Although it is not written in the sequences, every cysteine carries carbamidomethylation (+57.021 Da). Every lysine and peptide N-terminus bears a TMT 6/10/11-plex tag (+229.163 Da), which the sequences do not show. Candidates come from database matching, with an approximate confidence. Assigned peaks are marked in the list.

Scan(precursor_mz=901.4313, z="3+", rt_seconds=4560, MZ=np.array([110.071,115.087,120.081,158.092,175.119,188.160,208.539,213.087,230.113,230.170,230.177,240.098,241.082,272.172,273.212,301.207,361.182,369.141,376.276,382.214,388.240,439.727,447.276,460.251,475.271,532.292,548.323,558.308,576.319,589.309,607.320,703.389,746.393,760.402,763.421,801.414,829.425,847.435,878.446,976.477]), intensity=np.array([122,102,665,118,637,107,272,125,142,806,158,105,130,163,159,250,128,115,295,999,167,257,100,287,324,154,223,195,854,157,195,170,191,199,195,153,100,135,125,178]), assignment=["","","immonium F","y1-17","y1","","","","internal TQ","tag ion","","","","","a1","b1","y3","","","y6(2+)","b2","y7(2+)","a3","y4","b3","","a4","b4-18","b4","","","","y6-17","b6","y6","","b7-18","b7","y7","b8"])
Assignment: ASSTPSSETQEEFVDDFRVGER
Certainty: 99%
Calculated monoisotopic mass: 2701.2670 Da
Precursor mass error: +1.9 ppm
Backbone bonds with an ion: 12 of 21
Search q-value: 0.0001
Source protein: CAP-Gly domain-containing linker protein 1 (CLIP1, P30622)
Residues whose order the peaks leave open: P5-S6, T9-D15, F17-R18, G20-E21

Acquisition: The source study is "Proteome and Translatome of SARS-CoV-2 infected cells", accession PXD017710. The sample was sourced from Homo sapiens. The sample: run type: fraction series; material: cells; fraction: 1. Digestion protease: trypsin. The mass spectrometer used was Q Exactive HF, with HCD as the fragmentation method.